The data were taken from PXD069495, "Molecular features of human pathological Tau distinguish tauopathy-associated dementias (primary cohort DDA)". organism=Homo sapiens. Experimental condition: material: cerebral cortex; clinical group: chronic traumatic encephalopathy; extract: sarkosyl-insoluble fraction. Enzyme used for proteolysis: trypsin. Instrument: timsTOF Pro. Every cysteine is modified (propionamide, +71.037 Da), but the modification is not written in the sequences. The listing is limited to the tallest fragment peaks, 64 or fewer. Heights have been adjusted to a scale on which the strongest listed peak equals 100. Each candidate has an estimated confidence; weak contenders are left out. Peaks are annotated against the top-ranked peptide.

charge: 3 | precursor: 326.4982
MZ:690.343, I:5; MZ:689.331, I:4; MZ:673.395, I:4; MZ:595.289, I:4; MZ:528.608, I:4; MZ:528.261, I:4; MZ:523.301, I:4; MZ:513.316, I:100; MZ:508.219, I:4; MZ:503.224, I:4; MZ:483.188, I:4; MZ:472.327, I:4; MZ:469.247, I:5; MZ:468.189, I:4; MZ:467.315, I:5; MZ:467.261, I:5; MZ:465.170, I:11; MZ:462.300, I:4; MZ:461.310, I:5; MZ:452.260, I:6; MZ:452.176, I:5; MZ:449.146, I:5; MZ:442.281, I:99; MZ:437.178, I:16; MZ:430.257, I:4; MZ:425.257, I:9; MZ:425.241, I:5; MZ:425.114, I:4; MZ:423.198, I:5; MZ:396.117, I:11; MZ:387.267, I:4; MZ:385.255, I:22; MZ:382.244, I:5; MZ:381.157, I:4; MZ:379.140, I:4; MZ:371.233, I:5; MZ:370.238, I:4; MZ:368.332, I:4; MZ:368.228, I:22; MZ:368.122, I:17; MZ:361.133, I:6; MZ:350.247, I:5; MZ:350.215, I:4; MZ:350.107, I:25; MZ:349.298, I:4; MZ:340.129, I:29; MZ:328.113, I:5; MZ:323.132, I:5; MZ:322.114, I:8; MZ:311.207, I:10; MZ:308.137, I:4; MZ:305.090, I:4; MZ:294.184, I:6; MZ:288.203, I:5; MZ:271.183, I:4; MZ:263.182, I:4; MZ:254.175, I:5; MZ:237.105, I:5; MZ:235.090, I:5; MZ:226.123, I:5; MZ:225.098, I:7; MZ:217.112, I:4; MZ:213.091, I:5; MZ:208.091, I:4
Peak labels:
- 213.091: b2
- 288.203: y2
- 328.113: b3
- 368.122: int. DDH
- 368.228: y3-NH3
- 385.255: y3
- 425.257: y4-NH3
- 437.178: a4
- 442.281: y4
- 465.170: b4
- 513.316: y5
Match: PDDHAGPIR, probability 99%
Modifications: none
Molecular formula: C41H64N14O14
Calculated monoisotopic mass: 976.4726 Da
Mass error: +0.1 ppm
Backbone bonds with an ion: 6 of 8
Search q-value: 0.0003
Organism: Homo sapiens